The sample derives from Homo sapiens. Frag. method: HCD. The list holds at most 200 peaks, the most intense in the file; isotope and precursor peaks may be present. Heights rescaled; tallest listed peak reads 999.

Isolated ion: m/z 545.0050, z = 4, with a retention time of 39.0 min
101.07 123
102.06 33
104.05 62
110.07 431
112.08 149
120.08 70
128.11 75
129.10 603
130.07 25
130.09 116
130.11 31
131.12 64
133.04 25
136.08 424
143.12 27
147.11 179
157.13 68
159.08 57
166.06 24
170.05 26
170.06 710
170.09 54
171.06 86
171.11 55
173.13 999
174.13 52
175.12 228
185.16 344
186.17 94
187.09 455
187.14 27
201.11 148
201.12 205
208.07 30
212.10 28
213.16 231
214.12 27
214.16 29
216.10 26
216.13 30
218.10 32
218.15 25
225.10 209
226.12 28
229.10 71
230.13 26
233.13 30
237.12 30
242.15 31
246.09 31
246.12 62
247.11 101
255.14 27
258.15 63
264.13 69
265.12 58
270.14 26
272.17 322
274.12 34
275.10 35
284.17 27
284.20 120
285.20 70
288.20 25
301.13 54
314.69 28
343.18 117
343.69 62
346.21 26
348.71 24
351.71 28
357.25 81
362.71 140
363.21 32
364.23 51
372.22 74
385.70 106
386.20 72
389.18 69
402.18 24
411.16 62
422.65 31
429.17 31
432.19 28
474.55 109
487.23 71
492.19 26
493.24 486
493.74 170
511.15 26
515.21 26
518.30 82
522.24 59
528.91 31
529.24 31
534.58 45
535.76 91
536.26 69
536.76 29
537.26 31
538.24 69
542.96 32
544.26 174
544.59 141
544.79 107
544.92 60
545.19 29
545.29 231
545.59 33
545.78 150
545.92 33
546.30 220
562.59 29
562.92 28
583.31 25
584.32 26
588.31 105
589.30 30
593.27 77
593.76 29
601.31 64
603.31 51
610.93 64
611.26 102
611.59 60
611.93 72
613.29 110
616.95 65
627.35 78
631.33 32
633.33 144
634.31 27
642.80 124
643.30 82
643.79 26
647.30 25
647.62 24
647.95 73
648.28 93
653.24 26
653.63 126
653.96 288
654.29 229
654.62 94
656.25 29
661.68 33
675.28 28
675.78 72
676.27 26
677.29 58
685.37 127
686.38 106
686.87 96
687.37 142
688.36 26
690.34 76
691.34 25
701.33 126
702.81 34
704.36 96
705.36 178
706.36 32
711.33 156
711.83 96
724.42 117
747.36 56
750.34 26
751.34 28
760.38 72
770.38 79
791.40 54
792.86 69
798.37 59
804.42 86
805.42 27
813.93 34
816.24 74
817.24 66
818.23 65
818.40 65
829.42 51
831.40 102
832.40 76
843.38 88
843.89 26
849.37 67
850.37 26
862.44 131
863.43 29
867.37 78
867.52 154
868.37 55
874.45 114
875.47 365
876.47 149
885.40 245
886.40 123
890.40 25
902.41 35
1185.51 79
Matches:
- SIQYTYHVDANDHDQSRK	0.99
Elemental formula: C92H137N29O33
Calculated mass: 2175.9934 Da
Error: -1.1 ppm
Intensity explained: 25%
Backbone bonds with an ion: 11 of 17
Taxon: Homo sapiens
Residues the ladder does not order: S1-I2, D9-D12, Q15-R17
Marked peaks:
a(2) 173.13
y(1)-H2O 129.10
immonium H 110.07
immonium Y 136.08
b(2) 201.12
y(1) 147.11
y(12)++ 711.33
y(5) 633.33
y(11)++ 642.80
immonium Q 101.07
y(1)-NH3 130.09
y(12)+++ 474.55
y(6)++ 385.70
y(12)++ 13C 711.83
y(14)++ 843.38
y(11)++ 13C 643.30
y(4) 518.30
y(6) 770.38
y(10)++ 593.27
y(6)++ 13C 386.20
y(2)-H2O 285.20
y(13)++ 792.86
y(15)+++ 616.95
a(2) 13C 174.13
y(12)-NH3++ 702.81
y(13)+++ 13C 529.24
y(13)+++ 528.91
y(1)-H2O 13C 130.11
y(14)+++ 562.59
y(14)+++ 13C 562.92
int(TYH) 402.18